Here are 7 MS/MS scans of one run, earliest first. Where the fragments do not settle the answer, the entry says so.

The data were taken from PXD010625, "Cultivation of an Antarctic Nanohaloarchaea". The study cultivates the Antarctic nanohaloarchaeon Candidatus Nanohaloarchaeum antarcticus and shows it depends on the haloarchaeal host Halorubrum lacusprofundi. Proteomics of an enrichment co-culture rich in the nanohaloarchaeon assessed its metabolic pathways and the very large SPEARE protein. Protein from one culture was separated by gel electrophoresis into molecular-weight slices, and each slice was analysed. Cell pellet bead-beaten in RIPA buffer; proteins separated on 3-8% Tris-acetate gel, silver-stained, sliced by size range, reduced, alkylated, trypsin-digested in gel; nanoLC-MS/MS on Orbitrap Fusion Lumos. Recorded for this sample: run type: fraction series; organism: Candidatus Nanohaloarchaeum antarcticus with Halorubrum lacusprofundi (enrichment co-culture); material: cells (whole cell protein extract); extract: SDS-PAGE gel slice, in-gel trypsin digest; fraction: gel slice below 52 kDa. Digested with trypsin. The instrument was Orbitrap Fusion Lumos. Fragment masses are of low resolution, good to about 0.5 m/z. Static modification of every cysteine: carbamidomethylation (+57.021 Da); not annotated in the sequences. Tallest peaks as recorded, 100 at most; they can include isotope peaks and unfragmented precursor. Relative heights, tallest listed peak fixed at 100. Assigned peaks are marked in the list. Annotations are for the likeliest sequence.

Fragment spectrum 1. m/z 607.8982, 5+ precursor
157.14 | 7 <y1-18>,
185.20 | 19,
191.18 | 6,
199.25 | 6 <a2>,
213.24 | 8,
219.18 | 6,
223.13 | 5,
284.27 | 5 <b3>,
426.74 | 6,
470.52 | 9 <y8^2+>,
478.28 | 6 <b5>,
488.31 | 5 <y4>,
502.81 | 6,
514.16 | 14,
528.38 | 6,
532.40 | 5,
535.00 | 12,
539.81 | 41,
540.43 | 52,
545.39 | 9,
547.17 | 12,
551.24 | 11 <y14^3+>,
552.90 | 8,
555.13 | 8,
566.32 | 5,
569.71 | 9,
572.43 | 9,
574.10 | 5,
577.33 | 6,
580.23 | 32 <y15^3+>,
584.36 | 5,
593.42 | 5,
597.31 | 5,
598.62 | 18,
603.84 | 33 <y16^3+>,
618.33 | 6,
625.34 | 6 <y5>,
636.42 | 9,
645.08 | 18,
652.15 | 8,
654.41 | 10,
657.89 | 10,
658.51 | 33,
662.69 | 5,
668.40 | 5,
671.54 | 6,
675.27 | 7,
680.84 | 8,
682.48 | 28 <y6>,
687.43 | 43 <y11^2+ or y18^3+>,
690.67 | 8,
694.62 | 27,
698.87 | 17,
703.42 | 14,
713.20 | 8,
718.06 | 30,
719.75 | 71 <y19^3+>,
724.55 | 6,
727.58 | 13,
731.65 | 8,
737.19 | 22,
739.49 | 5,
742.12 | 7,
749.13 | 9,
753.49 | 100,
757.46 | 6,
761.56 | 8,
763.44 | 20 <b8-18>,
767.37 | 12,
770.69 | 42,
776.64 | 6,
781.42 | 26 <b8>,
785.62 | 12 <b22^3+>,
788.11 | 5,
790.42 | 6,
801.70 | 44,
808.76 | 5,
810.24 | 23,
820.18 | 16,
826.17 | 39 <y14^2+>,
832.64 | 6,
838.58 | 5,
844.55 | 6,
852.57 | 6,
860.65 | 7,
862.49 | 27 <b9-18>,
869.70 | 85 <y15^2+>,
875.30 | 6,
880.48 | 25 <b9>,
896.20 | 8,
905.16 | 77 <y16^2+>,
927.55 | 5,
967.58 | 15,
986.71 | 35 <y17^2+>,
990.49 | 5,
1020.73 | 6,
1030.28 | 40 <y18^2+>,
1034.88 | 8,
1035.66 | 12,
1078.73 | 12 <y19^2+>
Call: LLGGHSESVPSYASGGYYRDEKGHEALR
Probability: 0.99
Modifications: none
Calculated monoisotopic mass: 3034.4533 Da
Matched intensity: 41%

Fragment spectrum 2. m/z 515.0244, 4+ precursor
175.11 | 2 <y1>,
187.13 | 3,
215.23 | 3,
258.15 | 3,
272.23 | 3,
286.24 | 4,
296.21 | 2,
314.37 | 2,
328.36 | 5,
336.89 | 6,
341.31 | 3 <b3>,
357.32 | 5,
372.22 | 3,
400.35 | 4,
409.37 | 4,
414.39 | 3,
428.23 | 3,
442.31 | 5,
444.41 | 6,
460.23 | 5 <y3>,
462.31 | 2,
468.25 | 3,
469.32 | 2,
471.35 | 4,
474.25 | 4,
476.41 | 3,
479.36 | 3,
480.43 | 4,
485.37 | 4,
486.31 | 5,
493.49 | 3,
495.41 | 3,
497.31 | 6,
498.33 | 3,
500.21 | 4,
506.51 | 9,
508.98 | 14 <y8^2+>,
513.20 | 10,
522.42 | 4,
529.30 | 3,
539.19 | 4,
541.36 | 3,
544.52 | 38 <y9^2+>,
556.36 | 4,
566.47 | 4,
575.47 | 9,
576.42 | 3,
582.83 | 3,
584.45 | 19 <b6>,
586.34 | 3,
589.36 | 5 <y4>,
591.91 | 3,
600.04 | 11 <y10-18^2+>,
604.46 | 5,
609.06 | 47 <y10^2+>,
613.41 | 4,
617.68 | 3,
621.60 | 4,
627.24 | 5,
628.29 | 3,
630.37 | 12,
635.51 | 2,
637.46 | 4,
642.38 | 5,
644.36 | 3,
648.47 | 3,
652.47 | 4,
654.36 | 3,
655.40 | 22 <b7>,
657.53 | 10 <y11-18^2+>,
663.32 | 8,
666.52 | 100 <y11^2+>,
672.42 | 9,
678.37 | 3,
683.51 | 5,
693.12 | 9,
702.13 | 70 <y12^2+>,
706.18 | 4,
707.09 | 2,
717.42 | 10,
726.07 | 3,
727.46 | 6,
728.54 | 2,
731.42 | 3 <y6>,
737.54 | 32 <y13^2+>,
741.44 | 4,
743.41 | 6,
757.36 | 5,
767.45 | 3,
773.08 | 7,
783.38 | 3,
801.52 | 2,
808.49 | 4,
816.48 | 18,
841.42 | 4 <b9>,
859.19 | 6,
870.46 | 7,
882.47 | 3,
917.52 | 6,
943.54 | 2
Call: VKITAAAADEAERAAEWVR
Probability: 0.99
Modifications: none
Calculated monoisotopic mass: 2056.0702 Da
Matched intensity: 51%

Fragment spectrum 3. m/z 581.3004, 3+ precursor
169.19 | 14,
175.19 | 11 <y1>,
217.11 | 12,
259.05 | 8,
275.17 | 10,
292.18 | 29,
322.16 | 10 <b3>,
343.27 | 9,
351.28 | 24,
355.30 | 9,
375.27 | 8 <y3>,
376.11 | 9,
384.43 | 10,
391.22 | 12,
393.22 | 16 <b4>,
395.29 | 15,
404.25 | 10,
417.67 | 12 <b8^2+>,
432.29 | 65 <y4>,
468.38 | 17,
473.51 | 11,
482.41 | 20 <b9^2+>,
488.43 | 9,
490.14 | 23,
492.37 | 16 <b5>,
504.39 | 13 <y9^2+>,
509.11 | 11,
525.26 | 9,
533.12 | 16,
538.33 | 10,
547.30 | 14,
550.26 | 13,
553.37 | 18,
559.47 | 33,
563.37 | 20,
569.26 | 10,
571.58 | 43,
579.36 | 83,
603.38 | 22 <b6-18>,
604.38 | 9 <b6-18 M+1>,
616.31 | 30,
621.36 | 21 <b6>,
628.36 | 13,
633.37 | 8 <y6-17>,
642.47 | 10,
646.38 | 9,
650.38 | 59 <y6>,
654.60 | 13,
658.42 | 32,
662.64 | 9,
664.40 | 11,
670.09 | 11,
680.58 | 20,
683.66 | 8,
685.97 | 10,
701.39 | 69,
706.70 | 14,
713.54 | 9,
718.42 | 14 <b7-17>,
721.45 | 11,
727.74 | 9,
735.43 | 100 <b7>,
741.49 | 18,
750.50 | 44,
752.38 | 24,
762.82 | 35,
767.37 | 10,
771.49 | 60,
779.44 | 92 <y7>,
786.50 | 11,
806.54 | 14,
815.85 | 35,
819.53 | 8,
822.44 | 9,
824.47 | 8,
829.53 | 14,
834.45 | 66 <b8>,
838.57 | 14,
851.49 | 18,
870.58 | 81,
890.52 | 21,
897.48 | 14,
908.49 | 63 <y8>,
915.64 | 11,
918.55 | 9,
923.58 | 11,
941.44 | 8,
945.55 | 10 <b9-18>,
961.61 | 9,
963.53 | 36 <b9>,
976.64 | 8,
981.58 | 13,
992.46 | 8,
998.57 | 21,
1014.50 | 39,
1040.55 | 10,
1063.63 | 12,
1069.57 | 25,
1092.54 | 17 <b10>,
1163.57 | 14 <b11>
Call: ALHAVENVEEAFGVTR
Probability: 0.99
Modifications: none
Calculated monoisotopic mass: 1740.8795 Da
Matched intensity: 33%

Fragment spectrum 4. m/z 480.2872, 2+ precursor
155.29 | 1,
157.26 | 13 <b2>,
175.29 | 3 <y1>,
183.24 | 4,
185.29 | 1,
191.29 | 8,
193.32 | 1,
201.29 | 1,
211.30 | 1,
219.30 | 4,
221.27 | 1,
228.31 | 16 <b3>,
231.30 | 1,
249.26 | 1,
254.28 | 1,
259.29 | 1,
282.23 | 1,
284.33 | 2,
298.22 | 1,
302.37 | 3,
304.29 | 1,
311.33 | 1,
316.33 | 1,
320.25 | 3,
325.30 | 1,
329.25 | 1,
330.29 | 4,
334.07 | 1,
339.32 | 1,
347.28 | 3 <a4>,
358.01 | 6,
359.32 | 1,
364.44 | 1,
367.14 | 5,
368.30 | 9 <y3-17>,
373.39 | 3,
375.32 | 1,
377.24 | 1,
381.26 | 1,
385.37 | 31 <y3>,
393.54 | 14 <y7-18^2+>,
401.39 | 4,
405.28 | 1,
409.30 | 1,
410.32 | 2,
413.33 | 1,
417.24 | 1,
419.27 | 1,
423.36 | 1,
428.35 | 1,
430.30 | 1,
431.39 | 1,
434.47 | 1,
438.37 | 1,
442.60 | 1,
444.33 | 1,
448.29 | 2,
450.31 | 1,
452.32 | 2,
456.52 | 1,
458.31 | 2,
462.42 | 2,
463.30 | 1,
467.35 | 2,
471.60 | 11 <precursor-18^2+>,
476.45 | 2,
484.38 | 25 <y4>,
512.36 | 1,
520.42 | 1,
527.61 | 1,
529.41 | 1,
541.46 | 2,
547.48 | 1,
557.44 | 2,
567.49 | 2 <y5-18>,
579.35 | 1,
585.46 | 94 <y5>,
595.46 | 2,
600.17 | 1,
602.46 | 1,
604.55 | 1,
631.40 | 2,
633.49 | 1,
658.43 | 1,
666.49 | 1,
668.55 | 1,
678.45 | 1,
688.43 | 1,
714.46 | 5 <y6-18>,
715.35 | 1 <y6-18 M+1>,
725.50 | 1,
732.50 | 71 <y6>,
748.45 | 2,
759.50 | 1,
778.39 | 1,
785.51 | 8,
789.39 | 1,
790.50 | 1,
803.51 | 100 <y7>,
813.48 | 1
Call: GVAFTVPIR
Probability: 0.99
Modifications: none
Calculated monoisotopic mass: 958.5600 Da
Matched intensity: 75%

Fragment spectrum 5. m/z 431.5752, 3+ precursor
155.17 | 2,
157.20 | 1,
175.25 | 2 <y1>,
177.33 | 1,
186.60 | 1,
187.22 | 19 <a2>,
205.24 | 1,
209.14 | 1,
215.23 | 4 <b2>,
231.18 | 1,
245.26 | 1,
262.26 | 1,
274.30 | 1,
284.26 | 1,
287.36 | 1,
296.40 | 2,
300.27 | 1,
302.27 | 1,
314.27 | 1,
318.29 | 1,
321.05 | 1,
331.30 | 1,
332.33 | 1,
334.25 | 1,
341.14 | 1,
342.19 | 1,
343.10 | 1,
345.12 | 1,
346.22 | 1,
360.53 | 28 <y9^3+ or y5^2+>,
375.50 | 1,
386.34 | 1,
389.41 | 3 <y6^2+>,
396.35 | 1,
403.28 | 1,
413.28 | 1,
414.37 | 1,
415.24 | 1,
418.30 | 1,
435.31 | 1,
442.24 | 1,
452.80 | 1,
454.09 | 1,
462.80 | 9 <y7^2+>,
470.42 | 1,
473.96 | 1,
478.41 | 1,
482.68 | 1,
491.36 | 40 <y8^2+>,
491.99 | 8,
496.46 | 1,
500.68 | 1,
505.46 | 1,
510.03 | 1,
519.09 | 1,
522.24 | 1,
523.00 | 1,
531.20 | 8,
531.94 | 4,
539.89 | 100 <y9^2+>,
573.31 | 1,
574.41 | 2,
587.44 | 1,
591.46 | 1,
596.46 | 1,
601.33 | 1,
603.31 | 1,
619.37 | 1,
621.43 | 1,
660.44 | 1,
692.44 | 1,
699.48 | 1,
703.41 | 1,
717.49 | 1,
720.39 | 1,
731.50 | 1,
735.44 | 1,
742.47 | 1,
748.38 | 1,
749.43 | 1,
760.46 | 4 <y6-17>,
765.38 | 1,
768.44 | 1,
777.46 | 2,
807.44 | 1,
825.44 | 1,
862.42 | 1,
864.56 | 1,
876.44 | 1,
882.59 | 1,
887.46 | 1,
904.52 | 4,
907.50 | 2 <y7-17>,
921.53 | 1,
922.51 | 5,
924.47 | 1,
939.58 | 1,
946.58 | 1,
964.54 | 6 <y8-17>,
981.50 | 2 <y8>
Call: TLPGFGELFRR
Probability: 0.99
Modifications: none
Calculated monoisotopic mass: 1291.7037 Da
Matched intensity: 74%

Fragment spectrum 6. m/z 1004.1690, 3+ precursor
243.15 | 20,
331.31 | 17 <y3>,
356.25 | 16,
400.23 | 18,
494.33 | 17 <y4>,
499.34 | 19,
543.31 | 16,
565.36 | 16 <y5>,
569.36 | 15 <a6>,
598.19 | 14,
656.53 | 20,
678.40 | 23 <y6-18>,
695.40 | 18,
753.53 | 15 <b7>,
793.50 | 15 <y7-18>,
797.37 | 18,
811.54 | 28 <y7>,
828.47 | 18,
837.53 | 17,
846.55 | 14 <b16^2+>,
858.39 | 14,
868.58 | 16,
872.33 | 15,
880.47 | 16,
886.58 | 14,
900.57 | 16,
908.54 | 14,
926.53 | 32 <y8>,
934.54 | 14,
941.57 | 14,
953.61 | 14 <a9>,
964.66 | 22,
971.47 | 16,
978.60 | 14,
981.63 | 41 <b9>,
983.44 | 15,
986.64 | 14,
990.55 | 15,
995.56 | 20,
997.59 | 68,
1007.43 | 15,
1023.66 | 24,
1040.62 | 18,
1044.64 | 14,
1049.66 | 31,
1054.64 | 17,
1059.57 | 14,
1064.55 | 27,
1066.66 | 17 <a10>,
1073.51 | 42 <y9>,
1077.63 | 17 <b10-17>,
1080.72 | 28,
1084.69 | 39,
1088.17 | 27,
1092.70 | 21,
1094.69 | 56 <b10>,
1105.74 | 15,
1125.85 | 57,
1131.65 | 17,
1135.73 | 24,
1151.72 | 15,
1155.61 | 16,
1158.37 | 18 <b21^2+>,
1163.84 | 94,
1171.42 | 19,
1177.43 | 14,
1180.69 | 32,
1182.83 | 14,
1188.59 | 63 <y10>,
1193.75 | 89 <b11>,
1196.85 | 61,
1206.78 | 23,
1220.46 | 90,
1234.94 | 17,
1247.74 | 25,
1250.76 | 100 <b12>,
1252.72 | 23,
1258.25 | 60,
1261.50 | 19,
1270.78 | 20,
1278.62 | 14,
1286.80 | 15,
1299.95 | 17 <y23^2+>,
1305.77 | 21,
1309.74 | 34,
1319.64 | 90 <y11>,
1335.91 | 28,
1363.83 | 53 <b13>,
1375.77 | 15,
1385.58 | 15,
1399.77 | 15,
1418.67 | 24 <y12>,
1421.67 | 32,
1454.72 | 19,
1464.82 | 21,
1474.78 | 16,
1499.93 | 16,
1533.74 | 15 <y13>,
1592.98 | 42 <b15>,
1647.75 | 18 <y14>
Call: AVLESPRIDLVGINDVMDFDDMAYLAK
Probability: 0.99
Modifications: none
Calculated monoisotopic mass: 3009.4827 Da
Matched intensity: 35%

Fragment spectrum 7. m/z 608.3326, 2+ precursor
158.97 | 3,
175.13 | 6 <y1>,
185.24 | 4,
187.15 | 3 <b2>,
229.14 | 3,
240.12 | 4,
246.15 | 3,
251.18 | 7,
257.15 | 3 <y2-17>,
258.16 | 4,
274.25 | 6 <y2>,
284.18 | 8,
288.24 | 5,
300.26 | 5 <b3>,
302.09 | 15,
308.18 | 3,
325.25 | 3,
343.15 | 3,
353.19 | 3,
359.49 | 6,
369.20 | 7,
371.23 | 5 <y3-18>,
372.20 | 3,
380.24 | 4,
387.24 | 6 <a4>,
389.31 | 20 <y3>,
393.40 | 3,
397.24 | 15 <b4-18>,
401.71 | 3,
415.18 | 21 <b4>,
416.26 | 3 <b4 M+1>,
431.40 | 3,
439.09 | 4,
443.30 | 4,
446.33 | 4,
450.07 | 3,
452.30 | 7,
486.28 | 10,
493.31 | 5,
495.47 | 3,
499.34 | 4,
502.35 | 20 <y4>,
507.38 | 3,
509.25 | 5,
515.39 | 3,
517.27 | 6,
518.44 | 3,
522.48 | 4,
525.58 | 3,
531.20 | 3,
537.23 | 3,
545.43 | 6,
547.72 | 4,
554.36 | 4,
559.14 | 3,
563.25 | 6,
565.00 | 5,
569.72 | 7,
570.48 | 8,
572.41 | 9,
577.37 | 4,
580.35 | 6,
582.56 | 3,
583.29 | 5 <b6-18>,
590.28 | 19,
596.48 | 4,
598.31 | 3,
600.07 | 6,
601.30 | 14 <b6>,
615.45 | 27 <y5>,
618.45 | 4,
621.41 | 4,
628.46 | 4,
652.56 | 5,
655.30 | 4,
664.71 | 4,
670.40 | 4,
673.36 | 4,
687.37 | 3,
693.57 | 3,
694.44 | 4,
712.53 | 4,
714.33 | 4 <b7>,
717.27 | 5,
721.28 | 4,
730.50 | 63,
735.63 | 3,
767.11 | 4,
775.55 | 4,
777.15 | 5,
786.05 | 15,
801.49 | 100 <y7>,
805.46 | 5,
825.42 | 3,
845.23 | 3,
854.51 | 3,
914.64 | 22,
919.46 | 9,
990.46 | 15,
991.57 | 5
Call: EGLDSVILDVR
Probability: 0.75
Lower-ranked matches: EGDLSVILDVR, 0.20
These differ by one swap of neighbours.